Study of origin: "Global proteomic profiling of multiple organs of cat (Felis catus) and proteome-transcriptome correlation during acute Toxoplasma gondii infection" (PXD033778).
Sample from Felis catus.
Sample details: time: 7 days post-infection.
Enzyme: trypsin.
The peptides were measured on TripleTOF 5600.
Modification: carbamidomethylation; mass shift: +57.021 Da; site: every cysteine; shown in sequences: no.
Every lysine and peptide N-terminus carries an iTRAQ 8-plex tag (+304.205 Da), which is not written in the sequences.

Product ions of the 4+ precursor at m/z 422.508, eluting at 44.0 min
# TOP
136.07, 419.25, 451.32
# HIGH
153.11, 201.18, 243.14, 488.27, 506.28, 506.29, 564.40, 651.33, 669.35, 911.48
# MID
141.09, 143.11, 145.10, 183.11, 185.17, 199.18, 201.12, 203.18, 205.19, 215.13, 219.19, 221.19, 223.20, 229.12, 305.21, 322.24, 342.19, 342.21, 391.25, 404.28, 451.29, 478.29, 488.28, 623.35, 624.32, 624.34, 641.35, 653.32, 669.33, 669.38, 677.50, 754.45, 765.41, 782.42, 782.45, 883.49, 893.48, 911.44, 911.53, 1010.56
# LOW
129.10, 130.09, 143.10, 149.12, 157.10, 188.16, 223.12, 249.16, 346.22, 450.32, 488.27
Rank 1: NSYLEVLLK
ID confidence: high
Other candidates: none
Backbone bonds with an ion: 8 of 8 | Organism: Felis catus | Stretches of unproven order: none
Peak assignments: {"136.07": "imm. Y", "201.12": "int. EV-CO", "229.12": "int. EV", "243.14": "int. LE", "391.25": "a1", "419.25": "b1", "451.32": "y1", "478.29": "a2", "488.27": "b2-H2O", "506.29": "b2", "564.40": "y2", "641.35": "a3", "651.33": "b3-H2O", "669.35": "b3", "677.50": "y3", "765.41": "b4-NH3", "782.45": "b4", "883.49": "a5", "893.48": "b5-H2O", "911.48": "b5", "1010.56": "b6"}